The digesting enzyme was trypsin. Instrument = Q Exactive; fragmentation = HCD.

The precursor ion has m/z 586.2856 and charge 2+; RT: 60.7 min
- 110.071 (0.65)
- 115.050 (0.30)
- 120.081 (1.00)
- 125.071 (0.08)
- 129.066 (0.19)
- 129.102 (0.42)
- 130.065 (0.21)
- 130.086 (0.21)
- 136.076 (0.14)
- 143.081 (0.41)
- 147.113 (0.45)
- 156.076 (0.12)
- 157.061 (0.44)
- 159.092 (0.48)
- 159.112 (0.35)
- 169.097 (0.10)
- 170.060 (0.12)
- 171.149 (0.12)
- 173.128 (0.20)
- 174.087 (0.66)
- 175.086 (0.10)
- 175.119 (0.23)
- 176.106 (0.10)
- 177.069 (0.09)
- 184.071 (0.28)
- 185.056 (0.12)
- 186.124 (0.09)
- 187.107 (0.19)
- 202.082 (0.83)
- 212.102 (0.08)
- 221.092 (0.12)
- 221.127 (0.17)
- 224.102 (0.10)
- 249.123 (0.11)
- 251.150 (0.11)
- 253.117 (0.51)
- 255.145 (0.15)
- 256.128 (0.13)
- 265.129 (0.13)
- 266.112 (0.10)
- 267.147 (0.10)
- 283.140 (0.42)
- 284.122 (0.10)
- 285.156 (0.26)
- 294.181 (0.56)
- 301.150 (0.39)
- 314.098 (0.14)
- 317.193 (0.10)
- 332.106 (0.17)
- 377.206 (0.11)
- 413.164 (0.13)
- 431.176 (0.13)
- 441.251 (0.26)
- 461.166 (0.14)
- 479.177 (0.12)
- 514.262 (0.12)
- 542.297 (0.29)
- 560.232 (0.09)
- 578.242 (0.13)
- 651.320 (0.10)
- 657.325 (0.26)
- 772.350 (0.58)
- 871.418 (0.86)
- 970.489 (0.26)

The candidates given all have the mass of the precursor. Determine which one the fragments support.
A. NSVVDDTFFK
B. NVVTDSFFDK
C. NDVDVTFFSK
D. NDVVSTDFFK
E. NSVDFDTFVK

A fits best. In terms of matched b and y ions, the counts are 10 for A, 1 for B, 1 for C, 4 for D and 5 for E.

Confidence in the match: high, 99%
Ion assignments: 120.081 -> Imm-F; 129.102 -> y1-H2O; 130.086 -> y1-NH3; 147.113 -> y1; 159.112 -> int(SV-CO); 169.097 -> int(SV-H2O); 174.087 -> a2; 184.071 -> b2-H2O; 185.056 -> b2-NH3; 187.107 -> int(SV); 202.082 -> b2; 221.127 -> int(TF-CO); 249.123 -> int(TF); 283.140 -> b3-H2O; 284.122 -> b3-NH3; 294.181 -> y2; 301.150 -> b3; 314.098 -> int(DDT-H2O); 332.106 -> int(DDT); 431.176 -> int(VDDT); 441.251 -> y3; 479.177 -> int(DDTF); 542.297 -> y4; 657.325 -> y5; 772.350 -> y6; 871.418 -> y7; 970.489 -> y8